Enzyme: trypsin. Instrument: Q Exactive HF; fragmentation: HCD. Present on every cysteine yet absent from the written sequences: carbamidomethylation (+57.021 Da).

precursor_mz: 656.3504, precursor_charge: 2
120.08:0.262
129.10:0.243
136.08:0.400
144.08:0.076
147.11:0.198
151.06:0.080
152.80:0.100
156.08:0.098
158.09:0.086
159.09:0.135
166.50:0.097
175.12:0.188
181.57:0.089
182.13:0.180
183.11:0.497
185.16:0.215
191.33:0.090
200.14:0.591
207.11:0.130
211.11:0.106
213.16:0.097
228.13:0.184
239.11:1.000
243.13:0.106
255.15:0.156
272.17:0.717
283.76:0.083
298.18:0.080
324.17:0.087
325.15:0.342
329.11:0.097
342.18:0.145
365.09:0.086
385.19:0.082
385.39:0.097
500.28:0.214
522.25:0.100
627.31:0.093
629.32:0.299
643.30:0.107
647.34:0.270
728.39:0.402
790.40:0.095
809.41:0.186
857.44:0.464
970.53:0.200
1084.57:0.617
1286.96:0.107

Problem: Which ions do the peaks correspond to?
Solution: 175.12: y1; 272.17: y2; 500.28: y4; 629.32: y5; 728.39: y6; 857.44: y7; 970.53: y8; 1084.57: y9; 228.13: b2; 342.18: b3; 158.09: y1-NH3; 255.15: y2-NH3; 211.11: b2-NH3; 324.17: b3-H2O; 325.15: b3-NH3; 200.14: a2; 647.34: parent-H2O++; 243.13: int LE

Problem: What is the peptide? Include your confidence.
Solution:
- QVNLEVEVEPR [0.99]

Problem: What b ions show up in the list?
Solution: b2 and b3.

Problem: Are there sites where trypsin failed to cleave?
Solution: No.